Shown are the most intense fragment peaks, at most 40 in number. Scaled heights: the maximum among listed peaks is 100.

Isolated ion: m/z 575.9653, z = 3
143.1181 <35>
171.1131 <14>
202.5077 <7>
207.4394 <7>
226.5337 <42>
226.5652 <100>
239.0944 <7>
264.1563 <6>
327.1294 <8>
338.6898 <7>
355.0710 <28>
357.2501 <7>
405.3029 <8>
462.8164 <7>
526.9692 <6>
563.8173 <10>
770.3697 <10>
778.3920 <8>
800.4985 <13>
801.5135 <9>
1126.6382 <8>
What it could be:
  AVEANDPNDPAFKPIK (very likely)
Modified residues: none; Chemical formula: C77H120N20O25; Matched intensity: 27%; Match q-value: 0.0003; Protein match: Elongation factor Tu (tuf, H9UD99); Species: Fervidobacterium pennivorans; Observed mass: 1724.874 Da; Residues whose order the peaks leave open: A1-V2, E3-D6, P7-D9, P10-K13, P14-K16
Interpreted peaks: y3 +PIK at 357.2501 | y7 at 800.4985 | y10^2 +PND at 563.8173 | y14^2 at 778.3920 | b2 +AV at 171.1131 | a2 at 143.1181 | int NDP at 327.1294

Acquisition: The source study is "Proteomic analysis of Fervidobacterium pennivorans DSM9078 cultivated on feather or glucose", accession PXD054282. Species: Fervidobacterium pennivorans DSM 9078. The sample: strain: DSM 9078; genome: CP003260. Proteolysis was carried out with trypsin. Instrument = Orbitrap Exploris 480.